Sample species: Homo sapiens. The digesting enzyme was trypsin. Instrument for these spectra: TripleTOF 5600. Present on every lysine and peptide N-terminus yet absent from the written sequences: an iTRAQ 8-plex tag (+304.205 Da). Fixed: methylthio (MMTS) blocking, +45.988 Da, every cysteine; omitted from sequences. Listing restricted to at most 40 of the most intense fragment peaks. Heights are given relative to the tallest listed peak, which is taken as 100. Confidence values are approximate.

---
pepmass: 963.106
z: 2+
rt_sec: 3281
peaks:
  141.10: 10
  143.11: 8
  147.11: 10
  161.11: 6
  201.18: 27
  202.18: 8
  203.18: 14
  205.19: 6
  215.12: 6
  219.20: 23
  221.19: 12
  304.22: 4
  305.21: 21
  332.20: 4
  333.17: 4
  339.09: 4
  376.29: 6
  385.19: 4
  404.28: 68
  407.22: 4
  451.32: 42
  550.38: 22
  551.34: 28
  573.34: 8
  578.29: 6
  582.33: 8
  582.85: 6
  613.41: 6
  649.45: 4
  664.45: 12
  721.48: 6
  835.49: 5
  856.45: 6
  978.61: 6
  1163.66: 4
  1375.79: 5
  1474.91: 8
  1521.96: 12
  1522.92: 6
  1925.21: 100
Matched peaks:
mz,ion
451.32,y1+ +K
550.38,y2+ +V
649.45,y3+ +V
1521.96,y11+
404.28,b1+ +V
551.34,b2+ +F
835.49,b5+ +IGN
1163.66,b8+ +LNT
1474.91,b11+ +LVV
376.29,a1+
Sequence: VFIGNLNTLVVK
How sure: confident, 99%
Other candidates: none in contention
Modifications: only the fixed ones
Chemical formula: C76[13C]14H153N21[15N]2O22
Calculated monoisotopic mass: 1924.1971 Da
Share of listed intensity explained: 36%
Cleavages seen: 7 of 11